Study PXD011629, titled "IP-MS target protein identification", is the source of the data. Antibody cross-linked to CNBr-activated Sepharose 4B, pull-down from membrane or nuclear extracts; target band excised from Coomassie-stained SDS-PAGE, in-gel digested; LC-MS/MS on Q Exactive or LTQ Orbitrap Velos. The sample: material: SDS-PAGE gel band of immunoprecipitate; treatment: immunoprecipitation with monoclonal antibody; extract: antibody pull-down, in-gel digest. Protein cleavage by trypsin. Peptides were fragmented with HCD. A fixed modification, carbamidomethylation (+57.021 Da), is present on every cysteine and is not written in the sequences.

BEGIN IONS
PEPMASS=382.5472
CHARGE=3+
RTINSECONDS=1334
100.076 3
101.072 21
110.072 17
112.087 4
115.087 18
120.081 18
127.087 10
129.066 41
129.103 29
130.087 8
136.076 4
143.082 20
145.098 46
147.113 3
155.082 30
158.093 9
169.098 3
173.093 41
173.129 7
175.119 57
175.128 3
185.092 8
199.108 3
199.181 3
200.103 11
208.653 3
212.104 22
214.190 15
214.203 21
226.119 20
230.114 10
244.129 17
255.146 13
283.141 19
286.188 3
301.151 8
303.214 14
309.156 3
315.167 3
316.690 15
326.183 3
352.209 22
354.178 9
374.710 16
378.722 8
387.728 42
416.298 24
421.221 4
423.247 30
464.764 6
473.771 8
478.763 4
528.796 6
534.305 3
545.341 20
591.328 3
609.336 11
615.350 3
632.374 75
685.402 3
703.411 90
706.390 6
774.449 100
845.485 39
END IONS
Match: AGATAAASEIKR 0.99
Monoisotopic mass: 1144.6200 Da
Explained intensity: 80%
Taxon: Homo sapiens
Neutral mass: 1144.620 Da
Residues the ladder does not order: A1-G2
Marked peaks:
- 175.119: y1+
- 303.214: y2+
- 416.298: y3+
- 208.653: y3++
- 545.341: y4+
- 632.374: y5+
- 316.690: y5++
- 703.411: y6+
- 352.209: y6++
- 774.449: y7+
- 387.728: y7++
- 845.485: y8+
- 423.247: y8++
- 473.771: y9++
- 129.066: b2+
- 200.103: b3+
- 301.151: b4+
- 158.093: y1-NH3+
- 286.188: y2-NH3+
- 615.350: y5-NH3+
- 685.402: y6-H2O+
- 378.722: y7-H2O++
- 464.764: y9-H2O++
- 528.796: y11-H2O++
- 283.141: b4-H2O+
- 354.178: b5-H2O+
- 101.072: a2+
- 115.087: AA-CO internal
- 143.082: AA internal
- 145.098: AT-CO internal
- 155.082: AT-H2O internal
- 173.093: AT internal
- 212.104: GAT-H2O internal
- 226.119: ATA-H2O internal
- 230.114: GAT internal
- 244.129: ATA internal
- 315.167: ATAA internal
- 112.087: imm(R-NH3)